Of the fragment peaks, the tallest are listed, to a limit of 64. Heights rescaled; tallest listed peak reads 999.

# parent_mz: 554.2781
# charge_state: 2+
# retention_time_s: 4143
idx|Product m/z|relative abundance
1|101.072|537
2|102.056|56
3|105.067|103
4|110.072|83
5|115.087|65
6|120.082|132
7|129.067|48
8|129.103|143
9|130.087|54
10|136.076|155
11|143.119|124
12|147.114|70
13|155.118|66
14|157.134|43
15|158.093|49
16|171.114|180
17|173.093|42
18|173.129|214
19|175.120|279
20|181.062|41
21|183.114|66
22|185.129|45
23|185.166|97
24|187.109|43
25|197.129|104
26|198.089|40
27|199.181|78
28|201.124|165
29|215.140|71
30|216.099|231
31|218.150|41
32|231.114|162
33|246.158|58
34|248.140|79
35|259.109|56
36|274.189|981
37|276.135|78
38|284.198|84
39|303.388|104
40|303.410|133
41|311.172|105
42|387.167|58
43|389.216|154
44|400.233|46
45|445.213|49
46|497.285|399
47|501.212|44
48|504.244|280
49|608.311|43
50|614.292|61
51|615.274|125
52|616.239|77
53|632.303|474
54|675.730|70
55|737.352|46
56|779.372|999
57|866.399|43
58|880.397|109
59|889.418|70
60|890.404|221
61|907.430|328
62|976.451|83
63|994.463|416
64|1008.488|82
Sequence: LSQFQDDVR, probability 99%
Mods: none
Elemental formula: C47H74N14O17
Calculated mass: 1106.5356 Da
Precursor error: +5.4 ppm
Explained intensity: 65%
Cleavages seen: 8 of 8
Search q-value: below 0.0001
Observed mass: 1106.542 Da
Stretches of unproven order: none
Peaks accounted for: {"immonium Q": 101.072, "immonium F": 120.082, "y1-NH3": 158.093, "a2": 173.129, "y1": 175.120, "b2-H2O": 183.114, "internal SQ-H2O": 198.089, "b2": 201.124, "internal SQ": 216.099, "internal QF-CO": 248.140, "y2": 274.189, "internal QF": 276.135, "b3-H2O": 311.172, "y3": 389.216, "y7-H2O++": 445.213, "y4": 504.244, "y5-H2O": 614.292, "y5-NH3": 615.274, "y5": 632.303, "y6": 779.372, "y7-H2O": 889.418, "y7-NH3": 890.404, "y7": 907.430, "y8-H2O": 976.451, "y8": 994.463}

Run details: Organism of origin: Drosophila melanogaster. Protein digestion was performed with trypsin. Precursors were fragmented using HCD.